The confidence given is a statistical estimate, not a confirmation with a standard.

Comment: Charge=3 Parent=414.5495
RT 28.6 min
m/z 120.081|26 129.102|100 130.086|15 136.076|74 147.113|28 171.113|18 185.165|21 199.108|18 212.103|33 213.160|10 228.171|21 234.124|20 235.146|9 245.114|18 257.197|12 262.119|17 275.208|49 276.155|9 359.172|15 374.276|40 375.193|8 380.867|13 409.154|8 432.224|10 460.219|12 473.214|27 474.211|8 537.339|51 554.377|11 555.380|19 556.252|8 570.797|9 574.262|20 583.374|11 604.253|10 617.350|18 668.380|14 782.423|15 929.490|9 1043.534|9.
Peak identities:
147.113 → y1 +K
275.208 → y2 +K
374.276 → y3 +V
537.339 → y4 +Y
668.380 → y5 +M
782.423 → y6 +N
929.490 → y7 +F
1043.534 → y8 +N
570.797 → y9++ +P
380.867 → y9+++
199.108 → b2 +TP
460.219 → b4 +NF
574.262 → b5 +N
129.102 → y1-H2O
130.086 → y1-NH3
257.197 → y2-H2O
556.252 → b5-H2O
171.113 → a2
432.224 → a4
212.103 → PN internal
228.171 → VK internal
234.124 → NF-CO internal
262.119 → NF internal
359.172 → PNF internal
409.154 → NMY internal
473.214 → PNFN internal
604.253 → PNFNM internal
120.081 → F immonium
136.076 → Y immonium
Shortlist:
  TPNFNMYVKK [confident]
Modified residues: none
Calculated mass: 1240.6274 Da
Error: -0.6 ppm
Matched intensity: 83%
Residues whose order the peaks leave open: none

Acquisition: The sample: run type: standard. Peptides were fragmented with HCD. Origin: chemical peptide synthesis.